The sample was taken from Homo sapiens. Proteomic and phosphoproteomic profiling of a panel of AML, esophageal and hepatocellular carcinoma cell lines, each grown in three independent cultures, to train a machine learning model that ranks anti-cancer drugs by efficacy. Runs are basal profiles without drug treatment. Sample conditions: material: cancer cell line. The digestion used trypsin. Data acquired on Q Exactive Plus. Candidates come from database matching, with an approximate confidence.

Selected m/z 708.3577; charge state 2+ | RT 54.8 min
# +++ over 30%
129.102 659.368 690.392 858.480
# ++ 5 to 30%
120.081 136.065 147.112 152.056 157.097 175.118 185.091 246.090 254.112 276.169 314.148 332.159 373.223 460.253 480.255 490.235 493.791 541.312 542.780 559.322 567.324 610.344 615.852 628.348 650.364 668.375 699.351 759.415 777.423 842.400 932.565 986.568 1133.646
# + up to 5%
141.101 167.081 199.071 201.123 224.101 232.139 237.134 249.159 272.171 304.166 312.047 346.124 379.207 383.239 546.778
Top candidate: SPFKVS[Phospho]PLTFGR
Confidence: 0.99
Other possibilities: -
PTMs: phosphorylation on S6; Chemical formula: C63H99N16O19P; Explained intensity: 73%; Cleavages seen: 9 of 11; Protein match: Caveolae-associated protein 2 (CAVIN2, O95810); Neutral mass: 1414.701 Da; Cleavage: one end was not made by the enzyme
Peak annotations: 120.081 = imm F, 157.097 = a2, 167.081 = b2-18, 175.118 = y1, 185.091 = b2, 232.139 = y2, 276.169 = FK internal, 304.166 = a3, 314.148 = b3-18, 332.159 = b3, 373.223 = PFK internal, 379.207 = y3, 460.253 = b4, 480.255 = y4, 493.791 = y9-98^2+, 541.312 = b5-18, 542.780 = y9^2+, 559.322 = b5, 567.324 = y10-98^2+, 615.852 = y11-98^2+, 628.348 = b6-98, 659.368 = parent-98^2+, 690.392 = y6, 699.351 = parent-18^2+, 759.415 = y7-98, 858.480 = y8-98, 986.568 = y9-98, 1133.646 = y10-98